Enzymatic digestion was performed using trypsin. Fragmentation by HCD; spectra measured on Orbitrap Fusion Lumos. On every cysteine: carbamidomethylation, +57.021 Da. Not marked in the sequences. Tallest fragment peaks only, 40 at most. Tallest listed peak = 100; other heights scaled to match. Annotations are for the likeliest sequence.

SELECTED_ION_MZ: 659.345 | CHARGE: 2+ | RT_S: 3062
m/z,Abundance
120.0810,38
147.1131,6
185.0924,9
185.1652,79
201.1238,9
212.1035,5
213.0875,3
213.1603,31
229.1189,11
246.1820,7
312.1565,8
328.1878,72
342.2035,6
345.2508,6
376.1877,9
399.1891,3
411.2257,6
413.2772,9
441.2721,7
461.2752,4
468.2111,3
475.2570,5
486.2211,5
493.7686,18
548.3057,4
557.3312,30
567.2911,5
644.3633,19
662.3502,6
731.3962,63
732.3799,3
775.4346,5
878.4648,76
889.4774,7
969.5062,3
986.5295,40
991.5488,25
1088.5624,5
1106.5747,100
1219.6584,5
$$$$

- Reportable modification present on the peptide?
  Yes. Modification(s): acetylation on the N-terminus.

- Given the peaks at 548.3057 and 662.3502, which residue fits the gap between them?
  The difference is 114.0445, which corresponds to asparagine (N), residue mass 114.0429.

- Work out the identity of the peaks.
  147.1131: y1 | 461.2752: y5 | 548.3057: y6 | 662.3502: y7 | 775.4346: y8 | 889.4774: y9 | 986.5295: y10 | 493.7686: y10(2+) | 185.0924: b2 | 969.5062: y10-17 | 120.0810: immonium F

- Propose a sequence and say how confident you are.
  [Acetyl]-AAFPNLNSGSGLK
Certainty: 99%
Probable second peptide in the scan: VIDLFSSPDVVK (2+), giving 213.1603: b2 | 246.1820: y2 | 328.1878: b3 | 345.2508: y3 | 441.2721: b4 | 557.3312: y5 | 644.3633: y6 | 731.3962: y7 | 878.4648: y8 | 991.5488: y9 | 1106.5747: y10 | 1219.6584: y11